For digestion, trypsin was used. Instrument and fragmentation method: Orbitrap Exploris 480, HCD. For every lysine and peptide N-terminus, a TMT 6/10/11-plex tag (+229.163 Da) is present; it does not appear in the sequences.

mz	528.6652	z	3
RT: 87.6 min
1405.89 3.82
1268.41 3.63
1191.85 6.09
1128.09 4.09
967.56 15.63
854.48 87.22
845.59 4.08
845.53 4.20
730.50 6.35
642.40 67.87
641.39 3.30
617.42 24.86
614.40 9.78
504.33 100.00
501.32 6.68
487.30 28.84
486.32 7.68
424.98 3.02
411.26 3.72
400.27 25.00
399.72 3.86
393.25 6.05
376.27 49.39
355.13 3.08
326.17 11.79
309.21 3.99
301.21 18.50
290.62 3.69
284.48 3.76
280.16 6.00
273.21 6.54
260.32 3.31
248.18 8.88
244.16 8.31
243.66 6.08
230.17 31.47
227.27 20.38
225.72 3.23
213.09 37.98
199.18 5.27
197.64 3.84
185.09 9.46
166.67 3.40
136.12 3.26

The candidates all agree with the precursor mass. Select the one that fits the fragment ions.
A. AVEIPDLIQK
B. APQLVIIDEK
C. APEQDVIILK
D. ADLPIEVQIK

(A)

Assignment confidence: 0.99
Fragment assignments:
185.09,internal PD-CO
213.09,internal PD
230.17,tag ion
244.16,y_2-NH3++
273.21,a_1
301.21,b_1
309.21,y_3++
326.17,internal IPD
376.27,y_1
400.27,b_2
486.32,y_2-H2O
487.30,y_2-NH3
501.32,a_3
504.33,y_2
614.40,a_4
617.42,y_3
642.40,b_4
730.50,y_4
845.53,y_5
854.48,b_6
967.56,b_7